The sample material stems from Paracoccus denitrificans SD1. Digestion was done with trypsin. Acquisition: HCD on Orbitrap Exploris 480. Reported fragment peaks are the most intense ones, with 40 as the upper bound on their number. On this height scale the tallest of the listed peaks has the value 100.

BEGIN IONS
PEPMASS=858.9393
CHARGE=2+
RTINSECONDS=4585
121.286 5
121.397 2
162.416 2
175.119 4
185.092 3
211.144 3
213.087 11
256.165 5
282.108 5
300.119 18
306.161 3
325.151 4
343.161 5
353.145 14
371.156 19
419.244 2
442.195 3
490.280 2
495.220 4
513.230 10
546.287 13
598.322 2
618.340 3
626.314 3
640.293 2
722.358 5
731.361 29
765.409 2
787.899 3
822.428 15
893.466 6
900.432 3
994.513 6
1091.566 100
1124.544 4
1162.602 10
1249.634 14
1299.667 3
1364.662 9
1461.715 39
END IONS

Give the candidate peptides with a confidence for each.
AAIPDSAPTAGFQALMR
Certainty: 99%

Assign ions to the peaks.
175.119 is y_1, 185.092 is int. PD-CO, 211.144 is int. IP, 213.087 is int. PD, 256.165 is b_3, 282.108 is int. PDS-H2O, 300.119 is int. PDS, 306.161 is y_2, 371.156 is int. PDSA, 419.244 is y_3, 490.280 is y_4, 546.287 is y_10^2+, 598.322 is a_7, 618.340 is y_5, 626.314 is b_7, 722.358 is y_14-H2O^2+, 731.361 is y_14^2+, 765.409 is y_6, 787.899 is y_15^2+, 822.428 is y_7, 893.466 is y_8, 994.513 is y_9, 1091.566 is y_10, 1162.602 is y_11, 1249.634 is y_12, 1364.662 is y_13, 1461.715 is y_14

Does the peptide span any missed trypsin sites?
The peptide contains none.

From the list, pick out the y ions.
y1, y2, y3, y4, y5, y6, y7, y8, y9, y10, y11, y12, y13, y14 and y15.